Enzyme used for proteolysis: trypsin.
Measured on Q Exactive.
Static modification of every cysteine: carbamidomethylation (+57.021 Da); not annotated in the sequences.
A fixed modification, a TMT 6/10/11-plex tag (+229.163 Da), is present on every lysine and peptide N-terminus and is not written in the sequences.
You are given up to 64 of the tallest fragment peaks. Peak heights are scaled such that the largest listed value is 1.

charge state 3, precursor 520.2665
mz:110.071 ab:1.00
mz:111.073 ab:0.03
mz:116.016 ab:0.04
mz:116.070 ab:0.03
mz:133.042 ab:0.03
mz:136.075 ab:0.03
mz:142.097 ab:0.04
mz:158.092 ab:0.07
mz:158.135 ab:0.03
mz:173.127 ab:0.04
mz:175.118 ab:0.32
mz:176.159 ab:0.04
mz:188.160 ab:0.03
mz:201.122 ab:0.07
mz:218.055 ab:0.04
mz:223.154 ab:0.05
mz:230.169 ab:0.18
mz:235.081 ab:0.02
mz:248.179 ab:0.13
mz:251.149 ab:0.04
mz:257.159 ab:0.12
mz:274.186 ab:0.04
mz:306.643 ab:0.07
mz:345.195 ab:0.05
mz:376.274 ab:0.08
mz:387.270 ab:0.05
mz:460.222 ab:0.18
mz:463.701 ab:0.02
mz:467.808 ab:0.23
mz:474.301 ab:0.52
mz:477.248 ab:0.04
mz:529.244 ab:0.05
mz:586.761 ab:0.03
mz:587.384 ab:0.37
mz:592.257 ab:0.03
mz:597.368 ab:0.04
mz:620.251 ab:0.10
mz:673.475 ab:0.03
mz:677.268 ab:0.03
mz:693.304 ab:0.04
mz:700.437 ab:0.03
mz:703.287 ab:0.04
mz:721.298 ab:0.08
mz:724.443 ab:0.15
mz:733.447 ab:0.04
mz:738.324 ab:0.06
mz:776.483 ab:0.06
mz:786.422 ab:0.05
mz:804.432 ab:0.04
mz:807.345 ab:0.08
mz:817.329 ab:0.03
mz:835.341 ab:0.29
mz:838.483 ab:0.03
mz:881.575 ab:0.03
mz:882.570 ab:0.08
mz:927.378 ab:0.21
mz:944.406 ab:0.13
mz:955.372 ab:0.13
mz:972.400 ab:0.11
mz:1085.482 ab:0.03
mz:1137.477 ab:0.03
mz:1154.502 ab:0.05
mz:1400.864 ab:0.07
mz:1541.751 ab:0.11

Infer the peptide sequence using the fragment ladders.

Converting the precursor at m/z 520.2665 (3+) to neutral mass gives 1557.778 Da.

Take water plus a proton (19.018) as the start and read the y series from the C-terminus:
y1 175.118: +156.100 = R
y2 274.186: +99.068 = V
y3 387.270: +113.084 = L/I
y4 474.301: +87.031 = S
y5 587.384: +113.083 = L/I
y6 724.443: +137.059 = H
y7 838.483: +114.040 = N
Interval from the last y ion to the full peptide (MH+): 720.30 = unidentified residues

b ladder, starting at 1.007 for a proton, read from the N-terminus:
b1 345.195: +344.188 = D with the terminal +229.16
b2 460.222: +115.027 = D
b3 620.251: +160.029 = C(+57.02)
b4 721.298: +101.047 = T
b5 835.341: +114.043 = N
b6 972.400: +137.059 = H
b7 1085.482: +113.082 = L/I

Sequence matched: DDCTNHLSIVR (theoretical mass 1557.777 Da). The steps do not tell L from I, so the letters chosen there are not shown by the ladders.

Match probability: 99%
Assignments: 110.071 = imm. H | 111.073 = imm. H isotope | 133.042 = imm. C(cam) | 158.092 = y1-NH3+ | 173.127 = int LS-CO | 175.118 = y1+ | 201.122 = int LS | 223.154 = int HL-CO | 230.169 = whole tag | 251.149 = int HL | 257.159 = y2-NH3+ | 274.186 = y2+ | 345.195 = b1+ | 387.270 = y3+ | 460.222 = b2+ | 474.301 = y4+ | 586.761 = b8++ | 587.384 = y5+ | 592.257 = a3+ | 620.251 = b3+ | 693.304 = a4+ | 703.287 = b4-H2O+ | 721.298 = b4+ | 724.443 = y6+ | 807.345 = a5+ | 817.329 = b5-H2O+ | 835.341 = b5+ | 838.483 = y7+ | 944.406 = a6+ | 955.372 = b6-NH3+ | 972.400 = b6+ | 1085.482 = b7+ | 1154.502 = b8-H2O+